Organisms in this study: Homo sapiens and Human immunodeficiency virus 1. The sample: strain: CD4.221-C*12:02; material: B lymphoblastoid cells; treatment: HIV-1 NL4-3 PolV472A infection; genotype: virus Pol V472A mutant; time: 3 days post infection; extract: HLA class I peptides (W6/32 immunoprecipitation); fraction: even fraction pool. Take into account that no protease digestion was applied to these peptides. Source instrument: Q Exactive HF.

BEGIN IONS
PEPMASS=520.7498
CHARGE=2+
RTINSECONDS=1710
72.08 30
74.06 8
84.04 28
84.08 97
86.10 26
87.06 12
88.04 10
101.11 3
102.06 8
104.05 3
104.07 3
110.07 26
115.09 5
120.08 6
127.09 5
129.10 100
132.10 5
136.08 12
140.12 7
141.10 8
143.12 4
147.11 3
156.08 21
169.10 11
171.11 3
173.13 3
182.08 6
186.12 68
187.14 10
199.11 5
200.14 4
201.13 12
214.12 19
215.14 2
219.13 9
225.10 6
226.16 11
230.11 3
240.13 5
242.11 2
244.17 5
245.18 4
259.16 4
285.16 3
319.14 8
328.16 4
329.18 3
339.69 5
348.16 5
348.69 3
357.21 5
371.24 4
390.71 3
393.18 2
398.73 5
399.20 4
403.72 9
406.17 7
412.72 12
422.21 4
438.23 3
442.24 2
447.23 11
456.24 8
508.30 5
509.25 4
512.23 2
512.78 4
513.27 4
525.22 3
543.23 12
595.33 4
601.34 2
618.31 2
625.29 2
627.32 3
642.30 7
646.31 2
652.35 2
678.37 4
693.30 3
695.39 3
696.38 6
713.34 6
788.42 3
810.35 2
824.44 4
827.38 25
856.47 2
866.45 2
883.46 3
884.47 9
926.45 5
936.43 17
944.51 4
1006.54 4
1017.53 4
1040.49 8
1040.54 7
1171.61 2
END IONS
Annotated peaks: y1 = 182.08, y2 = 319.14, y3 = 406.17, y4 = 543.23, y5 = 642.30, y6 = 713.34, y7 = 827.38, y8 = 926.45, b2 = 214.12, b3 = 328.16, b4 = 399.20, y4-H2O = 525.22, y7-NH3 = 810.35, a1 = 87.06, a2 = 186.12, precursor-NH3^2+ = 512.23, precursor = 1040.49, int VNA = 285.16, int NAVH = 422.21, immonium V = 72.08, immonium H = 110.07, immonium Y = 136.08
Ranking:
1. NVNAVHSHY [confident]
PTMs: none
Chemical formula: C45H65N15O14
Calculated mass: 1039.4835 Da
Precursor mass error: +1.4 ppm
Intensity explained: 30%
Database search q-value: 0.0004
Taxon: Homo sapiens
Observed mass: 1039.485 Da
Residues the ladder does not order: none